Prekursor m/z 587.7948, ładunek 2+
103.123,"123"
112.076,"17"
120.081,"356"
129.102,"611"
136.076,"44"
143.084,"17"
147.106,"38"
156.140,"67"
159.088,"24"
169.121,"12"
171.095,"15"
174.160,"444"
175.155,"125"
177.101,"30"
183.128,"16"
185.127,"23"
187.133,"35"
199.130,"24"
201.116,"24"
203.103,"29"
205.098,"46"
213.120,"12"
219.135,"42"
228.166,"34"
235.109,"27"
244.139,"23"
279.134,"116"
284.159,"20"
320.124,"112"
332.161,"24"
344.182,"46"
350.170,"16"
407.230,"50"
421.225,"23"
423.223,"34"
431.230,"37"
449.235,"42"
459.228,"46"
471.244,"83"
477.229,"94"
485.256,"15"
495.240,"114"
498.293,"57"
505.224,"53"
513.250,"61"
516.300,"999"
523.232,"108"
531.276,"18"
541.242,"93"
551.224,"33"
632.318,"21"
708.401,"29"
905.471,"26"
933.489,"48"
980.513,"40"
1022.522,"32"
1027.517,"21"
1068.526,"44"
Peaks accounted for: [(279.134, "y2+ +PY"), (407.230, "y3+ +K"), (708.401, "y6+ +TTV"), (1027.517, "y9+ +GDF"), (205.098, "b2+ +FG"), (320.124, "b3+ +D"), (177.101, "a2+"), (120.081, "immonium F"), (136.076, "immonium Y")]
Plausible peptides:
* FGDFTTVKPY - moderate

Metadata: The peptides come from proteins digested with trypsin.